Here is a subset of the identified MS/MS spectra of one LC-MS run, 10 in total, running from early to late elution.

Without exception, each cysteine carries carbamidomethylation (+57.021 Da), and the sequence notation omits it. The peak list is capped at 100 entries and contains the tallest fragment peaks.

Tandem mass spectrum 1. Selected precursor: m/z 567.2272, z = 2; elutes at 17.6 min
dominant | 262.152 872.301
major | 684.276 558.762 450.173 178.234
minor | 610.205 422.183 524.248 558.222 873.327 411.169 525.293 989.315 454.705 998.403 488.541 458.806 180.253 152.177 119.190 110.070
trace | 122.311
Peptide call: [-17.0265]-QNSHCFDSR (99%)
Ion assignments: 262.15 y2; 524.25 y4; 684.28 y5; 411.17 y6++; 450.17 b4; 610.21 b5; 872.30 b7; 558.22 precursor-H2O++; 110.07 immonium H

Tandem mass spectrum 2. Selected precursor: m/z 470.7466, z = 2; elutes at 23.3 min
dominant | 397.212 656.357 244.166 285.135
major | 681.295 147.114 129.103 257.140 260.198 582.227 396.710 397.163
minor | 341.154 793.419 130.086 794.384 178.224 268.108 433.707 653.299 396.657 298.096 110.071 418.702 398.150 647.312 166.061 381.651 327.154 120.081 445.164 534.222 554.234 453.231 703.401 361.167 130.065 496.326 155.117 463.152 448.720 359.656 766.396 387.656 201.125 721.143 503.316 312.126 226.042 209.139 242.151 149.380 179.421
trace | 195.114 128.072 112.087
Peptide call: FHCHVLK (99%)
Ion assignments: 147.11 y1; 260.20 y2; 496.33 y4; 656.36 y5; 793.42 y6; 397.21 y6++; 285.14 b2; 445.16 b3; 582.23 b4; 681.30 b5; 341.15 b5++; 794.38 b6; 129.10 y1-H2O; 130.09 y1-NH3; 257.14 a2; 554.23 a4; 653.30 a5; 298.10 int HC; 534.22 int HCHV; 110.07 immonium H; 120.08 immonium F

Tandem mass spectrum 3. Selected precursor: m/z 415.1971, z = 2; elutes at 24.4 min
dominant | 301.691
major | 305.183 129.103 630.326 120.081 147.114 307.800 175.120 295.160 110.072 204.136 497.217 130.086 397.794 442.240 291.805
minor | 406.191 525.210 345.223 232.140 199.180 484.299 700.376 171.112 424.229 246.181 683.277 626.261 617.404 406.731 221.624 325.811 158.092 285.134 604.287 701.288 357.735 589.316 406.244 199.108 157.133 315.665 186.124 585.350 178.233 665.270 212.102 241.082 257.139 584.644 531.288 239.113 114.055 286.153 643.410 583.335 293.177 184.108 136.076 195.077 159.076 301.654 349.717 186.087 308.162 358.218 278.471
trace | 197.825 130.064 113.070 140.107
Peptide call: [-17.0265]-QEFHTGK (99%)
Ion assignments: 147.11 y1; 204.14 y2; 305.18 y3; 442.24 y4; 221.62 y4++; 589.32 y5; 295.16 y5++; 241.08 b2; 525.21 b4; 626.26 b5; 683.28 b6; 129.10 y1-H2O; 130.09 y1-NH3; 186.12 y2-H2O; 424.23 y4-H2O; 286.15 y5-H2O++; 665.27 b6-H2O; 497.22 a4; 406.19 precursor-H2O++; 110.07 immonium H; 120.08 immonium F

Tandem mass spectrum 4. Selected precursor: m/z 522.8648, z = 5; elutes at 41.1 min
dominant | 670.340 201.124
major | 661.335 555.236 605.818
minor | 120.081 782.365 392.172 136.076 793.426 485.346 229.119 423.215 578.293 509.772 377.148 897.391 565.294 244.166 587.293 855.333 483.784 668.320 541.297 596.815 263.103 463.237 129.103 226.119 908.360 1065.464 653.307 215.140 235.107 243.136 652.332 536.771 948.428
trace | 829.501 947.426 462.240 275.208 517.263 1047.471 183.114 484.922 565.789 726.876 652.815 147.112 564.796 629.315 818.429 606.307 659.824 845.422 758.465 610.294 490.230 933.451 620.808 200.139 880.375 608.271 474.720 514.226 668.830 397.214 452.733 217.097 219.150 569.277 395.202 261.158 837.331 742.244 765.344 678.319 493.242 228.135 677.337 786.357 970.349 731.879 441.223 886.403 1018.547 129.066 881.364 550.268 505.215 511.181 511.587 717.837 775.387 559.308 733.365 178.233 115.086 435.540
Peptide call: LGHSPPHAQFTYQQPQPHSVEPK (99%)
Ion assignments: 147.11 y1; 244.17 y2; 559.31 y5; 793.43 y7; 397.21 y7++; 1018.55 y9; 509.77 y9++; 395.20 b4; 463.24 b9++; 536.77 b10++; 587.29 b11++; 668.83 b12++; 845.42 b15++; 129.10 y1-H2O; 541.30 y5-H2O; 452.73 y8-NH3++; 564.80 y10-H2O++; 565.29 y10-NH3++; 629.32 y11-NH3++; 578.29 b11-H2O++; 659.82 b12-H2O++; 120.08 immonium F; 136.08 immonium Y

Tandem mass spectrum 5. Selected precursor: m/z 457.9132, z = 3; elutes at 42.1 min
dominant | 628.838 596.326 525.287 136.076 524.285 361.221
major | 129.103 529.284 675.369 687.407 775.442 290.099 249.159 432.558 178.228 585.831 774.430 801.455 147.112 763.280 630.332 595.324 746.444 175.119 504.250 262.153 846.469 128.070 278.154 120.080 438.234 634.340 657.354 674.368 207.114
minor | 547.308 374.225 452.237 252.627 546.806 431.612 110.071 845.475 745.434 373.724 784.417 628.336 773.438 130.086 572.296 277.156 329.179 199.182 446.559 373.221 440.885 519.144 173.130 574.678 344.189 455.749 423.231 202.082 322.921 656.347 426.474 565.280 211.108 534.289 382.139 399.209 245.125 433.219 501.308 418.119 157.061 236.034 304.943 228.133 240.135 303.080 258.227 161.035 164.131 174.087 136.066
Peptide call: NSLFIRHPEMK (99%)
Ion assignments: 147.11 y1; 278.15 y2; 504.25 y4; 252.63 y4++; 399.21 y6++; 455.75 y7++; 529.28 y8++; 585.83 y9++; 202.08 b2; 129.10 y1-H2O; 130.09 y1-NH3; 174.09 a2; 452.24 precursor-NH3+++; 110.07 immonium H; 120.08 immonium F

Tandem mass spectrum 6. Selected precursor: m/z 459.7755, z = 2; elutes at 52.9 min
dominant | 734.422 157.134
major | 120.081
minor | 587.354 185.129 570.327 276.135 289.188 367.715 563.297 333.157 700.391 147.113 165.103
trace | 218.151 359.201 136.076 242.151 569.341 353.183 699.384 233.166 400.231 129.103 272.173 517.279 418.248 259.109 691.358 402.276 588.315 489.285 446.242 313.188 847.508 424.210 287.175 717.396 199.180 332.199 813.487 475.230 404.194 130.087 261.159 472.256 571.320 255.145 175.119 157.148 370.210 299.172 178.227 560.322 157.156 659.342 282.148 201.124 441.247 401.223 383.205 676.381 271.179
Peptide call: AIFQGIAAK (99%)
Ion assignments: 147.11 y1; 218.15 y2; 289.19 y3; 402.28 y4; 587.35 y6; 734.42 y7; 367.72 y7++; 847.51 y8; 185.13 b2; 332.20 b3; 517.28 b5; 129.10 y1-H2O; 130.09 y1-NH3; 201.12 y2-NH3; 271.18 y3-H2O; 570.33 y6-NH3; 717.40 y7-NH3; 359.20 y7-NH3++; 157.13 a2; 489.29 a5; 233.17 int IF-CO; 242.15 int GIA; 261.16 int IF; 276.14 int FQ; 299.17 int QGI; 313.19 int GIAA; 333.16 int FQG; 370.21 int QGIA; 446.24 int IFQG; 120.08 immonium F

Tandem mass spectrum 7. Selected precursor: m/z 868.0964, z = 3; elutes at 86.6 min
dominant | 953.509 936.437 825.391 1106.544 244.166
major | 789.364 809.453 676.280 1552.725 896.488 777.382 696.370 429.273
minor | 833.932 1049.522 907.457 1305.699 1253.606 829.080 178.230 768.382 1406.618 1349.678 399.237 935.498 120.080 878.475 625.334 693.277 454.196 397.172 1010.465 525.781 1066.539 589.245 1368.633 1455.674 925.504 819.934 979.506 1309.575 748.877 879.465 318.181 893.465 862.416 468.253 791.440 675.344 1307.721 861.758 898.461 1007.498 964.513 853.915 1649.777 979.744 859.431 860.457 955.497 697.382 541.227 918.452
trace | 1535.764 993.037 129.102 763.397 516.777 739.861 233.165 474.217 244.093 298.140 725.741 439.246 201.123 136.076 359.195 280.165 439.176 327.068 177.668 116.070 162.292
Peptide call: ERIPEALSGPPSDFGLFLSDDDPK (99%)
Ion assignments: 244.17 y2; 359.20 y3; 474.22 y4; 589.25 y5; 676.28 y6; 789.36 y7; 936.44 y8; 1049.52 y9; 1106.54 y10; 1253.61 y11; 1368.63 y12; 1455.67 y13; 1552.73 y14; 1649.78 y15; 825.39 y15++; 853.92 y16++; 399.24 b3; 625.33 b5; 696.37 b6; 809.45 b7; 896.49 b8; 953.51 b9; 525.78 b10++; 1349.68 b13; 675.34 b13++; 748.88 b14++; 777.38 b15++; 833.93 b16++; 907.46 b17++; 129.10 y1-H2O; 791.44 b7-H2O; 878.48 b8-H2O; 879.47 b8-NH3; 935.50 b9-H2O; 468.25 b9-H2O++; 516.78 b10-H2O++; 739.86 b14-H2O++; 1535.76 b15-H2O; 768.38 b15-H2O++; 898.46 b17-H2O++; 955.50 b18-NH3++; 862.42 precursor-NH3+++; 201.12 int LS; 298.14 int PEA; 318.18 int FGL; 397.17 int PPSD; 120.08 immonium F

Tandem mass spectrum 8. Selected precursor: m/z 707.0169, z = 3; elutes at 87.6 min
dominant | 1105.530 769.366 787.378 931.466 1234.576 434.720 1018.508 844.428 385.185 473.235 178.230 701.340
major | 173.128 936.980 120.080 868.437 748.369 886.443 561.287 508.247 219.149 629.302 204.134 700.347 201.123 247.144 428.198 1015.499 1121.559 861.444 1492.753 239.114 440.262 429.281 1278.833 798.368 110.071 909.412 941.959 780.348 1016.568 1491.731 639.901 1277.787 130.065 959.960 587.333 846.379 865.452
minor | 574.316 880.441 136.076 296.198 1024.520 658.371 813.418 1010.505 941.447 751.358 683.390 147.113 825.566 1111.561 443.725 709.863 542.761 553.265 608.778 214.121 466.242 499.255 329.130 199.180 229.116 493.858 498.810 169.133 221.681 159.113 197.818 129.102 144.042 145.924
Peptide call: SIPACVPWSPYLFQPNDK (90%)
Ion assignments: 147.11 y1; 473.24 y4; 748.37 y6; 861.44 y7; 1024.52 y8; 1121.56 y9; 561.29 y9++; 1491.73 y12; 959.96 y16++; 201.12 b2; 129.10 y1-H2O; 844.43 y7-NH3; 787.38 y13-NH3++; 173.13 a2; 701.34 precursor-NH3+++; 329.13 int PAC; 428.20 int PACV; 120.08 immonium F; 136.08 immonium Y
Likely also present: HTFSGVASVESSSGEAFHVGK/3 at m/z 707.34, with 204.13 y2; 239.11 b2; 440.26 y4; 587.33 y5; 629.30 b6; 658.37 y6; 886.44 b9; 931.47 y9; 1105.53 y11; 1234.58 y12

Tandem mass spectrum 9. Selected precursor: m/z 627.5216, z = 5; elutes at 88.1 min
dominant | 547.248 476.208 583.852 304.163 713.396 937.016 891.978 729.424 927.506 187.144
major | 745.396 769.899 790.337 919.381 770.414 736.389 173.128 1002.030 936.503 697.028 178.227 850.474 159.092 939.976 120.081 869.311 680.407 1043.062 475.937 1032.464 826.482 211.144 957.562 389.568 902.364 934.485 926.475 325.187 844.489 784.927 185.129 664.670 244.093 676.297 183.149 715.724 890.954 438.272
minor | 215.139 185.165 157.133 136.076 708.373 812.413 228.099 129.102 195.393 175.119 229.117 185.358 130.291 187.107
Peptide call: TILQMSLDHHIVTPLTAMVIENEAGDER (90%)
Ion assignments: 175.12 y1; 304.16 y2; 476.21 y4; 547.25 y5; 676.30 y6; 790.34 y7; 919.38 y8; 1032.46 y9; 215.14 b2; 745.40 b13++; 850.47 b15++; 936.50 b17++; 1002.03 b18++; 902.36 y8-NH3; 438.27 b4-H2O; 770.41 b7-NH3; 736.39 b13-H2O++; 784.93 b14-H2O++; 891.98 b16-H2O++; 927.51 b17-H2O++; 1043.06 b19-NH3++; 187.14 a2; 183.15 int PL-CO; 211.14 int PL; 244.09 int EN

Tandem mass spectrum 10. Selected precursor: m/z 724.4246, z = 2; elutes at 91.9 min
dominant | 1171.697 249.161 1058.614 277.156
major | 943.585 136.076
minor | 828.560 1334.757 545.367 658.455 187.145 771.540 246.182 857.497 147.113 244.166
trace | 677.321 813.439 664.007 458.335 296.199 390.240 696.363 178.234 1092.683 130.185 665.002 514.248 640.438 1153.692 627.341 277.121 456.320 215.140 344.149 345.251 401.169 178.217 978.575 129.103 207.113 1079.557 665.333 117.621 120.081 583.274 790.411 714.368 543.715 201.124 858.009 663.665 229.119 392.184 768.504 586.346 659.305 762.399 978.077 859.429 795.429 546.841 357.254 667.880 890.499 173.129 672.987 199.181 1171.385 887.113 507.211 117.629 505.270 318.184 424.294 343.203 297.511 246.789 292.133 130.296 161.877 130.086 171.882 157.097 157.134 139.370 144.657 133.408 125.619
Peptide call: IYIDDGLISLVVK (99%)
Ion assignments: 147.11 y1; 246.18 y2; 345.25 y3; 458.34 y4; 545.37 y5; 658.46 y6; 771.54 y7; 828.56 y8; 943.59 y9; 1058.61 y10; 1171.70 y11; 586.35 y11++; 1334.76 y12; 667.88 y12++; 277.16 b2; 390.24 b3; 505.27 b4; 677.32 b6; 790.41 b7; 129.10 y1-H2O; 130.09 y1-NH3; 640.44 y6-H2O; 1153.69 y11-H2O; 659.31 b6-H2O; 249.16 a2; 173.13 int IS-CO; 201.12 int IS; 229.12 int ID; 344.15 int IDD; 392.18 int YID; 401.17 int IDDG; 507.21 int YIDD; 136.08 immonium Y

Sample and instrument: Peptides were generated by digestion with trypsin. Precursors were fragmented using HCD; instrument: Orbitrap Fusion Lumos.